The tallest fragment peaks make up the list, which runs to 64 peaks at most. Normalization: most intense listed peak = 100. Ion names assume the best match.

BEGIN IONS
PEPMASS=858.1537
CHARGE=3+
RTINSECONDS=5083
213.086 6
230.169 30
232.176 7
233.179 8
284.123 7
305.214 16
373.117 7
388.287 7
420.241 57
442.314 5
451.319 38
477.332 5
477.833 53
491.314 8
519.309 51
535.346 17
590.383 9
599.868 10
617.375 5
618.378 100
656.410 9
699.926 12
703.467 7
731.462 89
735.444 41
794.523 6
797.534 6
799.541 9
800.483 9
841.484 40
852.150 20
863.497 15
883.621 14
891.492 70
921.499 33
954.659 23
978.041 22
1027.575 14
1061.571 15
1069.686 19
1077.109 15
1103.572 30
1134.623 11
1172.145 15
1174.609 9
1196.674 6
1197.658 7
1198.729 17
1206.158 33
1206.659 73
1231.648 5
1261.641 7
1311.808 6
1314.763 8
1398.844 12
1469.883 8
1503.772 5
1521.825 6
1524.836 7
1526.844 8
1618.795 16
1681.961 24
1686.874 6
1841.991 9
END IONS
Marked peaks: {"y1 +K(+304.21)": 451.319, "y2 +K(+304.21)": 883.621, "y2^2": 442.314, "y3 +A": 954.659, "y3^2": 477.833, "y4 +D": 1069.686, "y4^2": 535.346, "y5 +E": 1198.729, "y5^2": 599.868, "y6 +L": 1311.808, "y6^2": 656.410, "y7 +S": 1398.844, "y7^2": 699.926, "y8 +A": 1469.883, "y8^2": 735.444, "y10 +PD": 1681.961, "y10^2": 841.484, "y11 +C(+57.02)": 1841.991, "y11^2": 921.499, "y12^2 +I": 978.041, "y13^2 +V": 1027.575, "y14^2 +V": 1077.109, "b1 +(+304.21)-D": 420.241, "b2 +V": 519.309, "b3 +V": 618.378, "b4 +I": 731.462, "b5 +C(+57.02)": 891.492, "b7 +PD": 1103.572, "b8 +A": 1174.609, "b9 +S": 1261.641, "b11 +LE": 1503.772, "b12 +D": 1618.795, "b14^2 +AK(+304.21)": 1061.571, "a2": 491.314, "a3": 590.383, "a4": 703.467, "a5": 863.497, "p-18^3": 852.150, "PD internal": 213.086, "PDA internal": 284.123, "C(+57.02)PD internal": 373.117, "whole tag": 305.214}
Peptide candidates:
  (+304.21)-DVVIC(+57.02)PDASLEDAK(+304.21)K(+304.21) (0.99)
Modified residues: a TMTpro tag on the N-terminus, carbamidomethylation on C5, a TMTpro tag on K14 and a TMTpro tag on K15
Precursor mass error: -0.3 ppm
Explained intensity: 78%
Bonds covered: 13 of 14
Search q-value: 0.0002
From protein: Parkinson disease protein 7 (PARK7, Q99497)
Location: 49-63

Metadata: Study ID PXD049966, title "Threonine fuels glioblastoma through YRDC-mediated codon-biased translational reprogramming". Sampled organism(s): Homo sapiens. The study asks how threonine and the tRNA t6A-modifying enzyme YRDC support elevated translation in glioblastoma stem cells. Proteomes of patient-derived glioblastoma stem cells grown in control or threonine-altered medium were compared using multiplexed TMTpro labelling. Recorded for this sample: strain: GSC456; material: glioblastoma stem cells; health: glioblastoma; fraction: 04. Peptides were generated by digestion with trypsin. Note that the data were acquired on Orbitrap Fusion Lumos with HCD fragmentation.